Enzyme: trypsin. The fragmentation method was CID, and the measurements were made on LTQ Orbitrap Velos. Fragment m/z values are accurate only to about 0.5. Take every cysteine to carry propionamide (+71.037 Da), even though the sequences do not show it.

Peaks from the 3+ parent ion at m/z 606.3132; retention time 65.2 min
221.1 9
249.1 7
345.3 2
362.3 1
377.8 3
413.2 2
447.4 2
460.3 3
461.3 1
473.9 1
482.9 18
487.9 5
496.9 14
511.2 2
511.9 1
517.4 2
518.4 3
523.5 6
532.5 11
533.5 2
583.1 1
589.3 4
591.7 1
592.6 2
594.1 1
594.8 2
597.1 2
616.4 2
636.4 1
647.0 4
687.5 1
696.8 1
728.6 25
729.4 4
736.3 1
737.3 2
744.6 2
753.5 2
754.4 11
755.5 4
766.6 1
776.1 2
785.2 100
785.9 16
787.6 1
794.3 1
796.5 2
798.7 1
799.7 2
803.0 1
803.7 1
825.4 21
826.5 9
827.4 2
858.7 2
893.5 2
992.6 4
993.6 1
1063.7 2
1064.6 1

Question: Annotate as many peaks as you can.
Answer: 460.3 -> y4, 754.4 -> y6, 377.8 -> y6^2+, 825.4 -> y7, 413.2 -> y7^2+, 647.0 -> y11^2+, 728.6 -> y12^2+, 785.2 -> y13^2+, 249.1 -> b2, 796.5 -> b6, 447.4 -> b7^2+, 992.6 -> b8, 496.9 -> b8^2+, 1063.7 -> b9, 532.5 -> b9^2+, 589.3 -> y5-18, 487.9 -> b8-18^2+, 221.1 -> a2, 755.5 -> y6 M+1, 826.5 -> y7 M+1, 993.6 -> b8 M+1, 1064.6 -> b9 M+1

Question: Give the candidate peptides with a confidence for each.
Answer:
#1 TFLYRDPVAFFDTPK (prob. 99%)